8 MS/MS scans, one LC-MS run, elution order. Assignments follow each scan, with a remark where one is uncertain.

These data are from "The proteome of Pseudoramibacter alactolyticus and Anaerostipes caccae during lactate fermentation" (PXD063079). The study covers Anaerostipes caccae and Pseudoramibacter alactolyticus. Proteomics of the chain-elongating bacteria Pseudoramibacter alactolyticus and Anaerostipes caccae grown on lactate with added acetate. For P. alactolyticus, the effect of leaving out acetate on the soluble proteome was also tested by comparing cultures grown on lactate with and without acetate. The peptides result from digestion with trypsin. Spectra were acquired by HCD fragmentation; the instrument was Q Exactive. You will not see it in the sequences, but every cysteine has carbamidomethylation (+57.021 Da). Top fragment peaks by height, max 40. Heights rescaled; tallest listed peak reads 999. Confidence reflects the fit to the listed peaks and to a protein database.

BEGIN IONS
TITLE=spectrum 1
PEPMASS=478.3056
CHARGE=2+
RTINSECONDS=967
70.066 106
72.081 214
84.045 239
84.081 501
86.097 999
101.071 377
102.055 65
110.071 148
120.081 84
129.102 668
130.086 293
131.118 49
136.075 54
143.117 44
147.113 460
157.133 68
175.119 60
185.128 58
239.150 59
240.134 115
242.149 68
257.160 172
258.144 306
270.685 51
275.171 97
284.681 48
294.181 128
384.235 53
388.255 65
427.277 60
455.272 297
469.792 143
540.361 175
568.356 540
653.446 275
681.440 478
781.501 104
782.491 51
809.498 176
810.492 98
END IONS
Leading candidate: RVQAILQK, probability 90%
Marked peaks:
y1 147.113
y2 275.171
y3 388.255
b3 384.235
b4 455.272
b5 568.356
b5^2 284.681
b6 681.440
b7 809.498
y1-18 129.102
y1-17 130.086
y2-18 257.160
y2-17 258.144
b2-17 239.150
a4 427.277
a5 540.361
a6 653.446
a7 781.501
precursor-17^2 469.792
int. AI-28 157.133
int. AI 185.128
int. LQ 242.149
imm. V 72.081
imm. Q-17 84.045
imm. K-17 84.081
imm. L/I 86.097
imm. Q 101.071

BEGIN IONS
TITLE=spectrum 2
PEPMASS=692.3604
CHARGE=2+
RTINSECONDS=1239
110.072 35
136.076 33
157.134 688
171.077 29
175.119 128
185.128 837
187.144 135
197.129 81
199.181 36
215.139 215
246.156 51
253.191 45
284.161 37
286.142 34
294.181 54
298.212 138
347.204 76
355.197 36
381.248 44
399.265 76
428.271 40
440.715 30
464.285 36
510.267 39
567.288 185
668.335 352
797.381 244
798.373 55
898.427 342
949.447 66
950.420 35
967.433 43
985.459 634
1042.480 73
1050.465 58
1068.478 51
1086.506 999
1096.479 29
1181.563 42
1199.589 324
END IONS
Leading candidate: unassigned

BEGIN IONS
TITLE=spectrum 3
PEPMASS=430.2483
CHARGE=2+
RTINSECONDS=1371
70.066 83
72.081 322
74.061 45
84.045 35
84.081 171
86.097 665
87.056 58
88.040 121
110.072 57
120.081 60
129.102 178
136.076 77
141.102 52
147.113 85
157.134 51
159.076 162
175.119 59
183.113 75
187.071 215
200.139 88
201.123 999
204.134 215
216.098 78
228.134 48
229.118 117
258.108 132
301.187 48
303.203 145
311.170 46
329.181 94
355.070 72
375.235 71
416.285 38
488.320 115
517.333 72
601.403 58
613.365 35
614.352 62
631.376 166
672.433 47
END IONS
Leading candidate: DLNTLVGK, probability 95%
Marked peaks:
y1 147.113
y2 204.134
y3 303.203
y4 416.285
y5 517.333
y6 631.376
b2 229.118
y1-18 129.102
y6-18 613.365
y6-17 614.352
a1 88.040
a2 201.123
int. LN-28 200.139
int. NT 216.098
int. LN 228.134
int. LNT-18 311.170
int. LNT 329.181
imm. V 72.081
imm. T 74.061
imm. K-17 84.081
imm. L/I 86.097
imm. N 87.056

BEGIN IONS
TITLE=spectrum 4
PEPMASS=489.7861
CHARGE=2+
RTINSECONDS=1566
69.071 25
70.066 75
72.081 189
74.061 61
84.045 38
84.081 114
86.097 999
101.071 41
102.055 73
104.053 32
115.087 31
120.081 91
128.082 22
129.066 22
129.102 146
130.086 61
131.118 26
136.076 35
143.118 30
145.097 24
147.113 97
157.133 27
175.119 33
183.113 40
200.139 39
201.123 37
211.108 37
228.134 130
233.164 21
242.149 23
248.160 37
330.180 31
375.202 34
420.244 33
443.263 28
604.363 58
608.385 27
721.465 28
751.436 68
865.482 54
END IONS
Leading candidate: INFIATATK, probability 95%
Marked peaks:
y1 147.113
y2 248.160
y4 420.244
y6 604.363
y7 751.436
y8 865.482
b2 228.134
b3 375.202
y1-18 129.102
y1-17 130.086
b2-17 211.108
a2 200.139
imm. T 74.061
imm. K-17 84.081
imm. L/I 86.097
imm. F 120.081

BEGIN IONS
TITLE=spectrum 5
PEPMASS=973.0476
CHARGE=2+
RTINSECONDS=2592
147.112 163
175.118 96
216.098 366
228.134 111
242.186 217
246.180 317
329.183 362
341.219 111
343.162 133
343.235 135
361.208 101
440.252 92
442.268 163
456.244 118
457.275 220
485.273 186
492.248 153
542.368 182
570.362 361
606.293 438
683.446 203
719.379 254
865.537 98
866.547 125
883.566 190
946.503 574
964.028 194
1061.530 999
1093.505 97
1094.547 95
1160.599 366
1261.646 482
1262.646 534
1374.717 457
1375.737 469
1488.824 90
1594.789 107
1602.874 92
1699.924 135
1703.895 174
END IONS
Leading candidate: no confident match

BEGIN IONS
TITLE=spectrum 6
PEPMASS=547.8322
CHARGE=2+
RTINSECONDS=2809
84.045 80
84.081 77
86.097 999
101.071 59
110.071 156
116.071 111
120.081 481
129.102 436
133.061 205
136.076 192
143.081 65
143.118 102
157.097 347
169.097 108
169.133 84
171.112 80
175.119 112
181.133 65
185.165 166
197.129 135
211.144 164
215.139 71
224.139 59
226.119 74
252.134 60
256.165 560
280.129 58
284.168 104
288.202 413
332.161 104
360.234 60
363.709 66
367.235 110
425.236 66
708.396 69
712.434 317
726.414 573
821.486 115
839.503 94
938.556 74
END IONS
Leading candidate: unidentified

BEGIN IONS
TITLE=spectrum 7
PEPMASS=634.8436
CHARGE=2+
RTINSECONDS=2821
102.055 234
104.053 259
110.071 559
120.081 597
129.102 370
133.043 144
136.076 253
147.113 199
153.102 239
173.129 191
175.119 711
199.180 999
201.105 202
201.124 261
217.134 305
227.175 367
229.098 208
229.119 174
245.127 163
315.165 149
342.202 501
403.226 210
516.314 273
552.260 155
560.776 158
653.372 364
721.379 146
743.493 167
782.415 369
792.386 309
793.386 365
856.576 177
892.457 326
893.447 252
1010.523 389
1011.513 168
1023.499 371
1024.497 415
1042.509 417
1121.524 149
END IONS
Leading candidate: not identified

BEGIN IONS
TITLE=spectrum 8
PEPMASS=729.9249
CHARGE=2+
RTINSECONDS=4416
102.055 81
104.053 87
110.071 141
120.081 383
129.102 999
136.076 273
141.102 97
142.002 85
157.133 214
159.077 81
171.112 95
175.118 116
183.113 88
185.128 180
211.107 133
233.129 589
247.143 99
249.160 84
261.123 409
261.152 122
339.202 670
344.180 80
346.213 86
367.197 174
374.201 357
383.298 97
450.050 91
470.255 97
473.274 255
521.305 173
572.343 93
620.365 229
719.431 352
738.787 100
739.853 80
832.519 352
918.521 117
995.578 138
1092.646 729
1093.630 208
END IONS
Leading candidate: no reliable match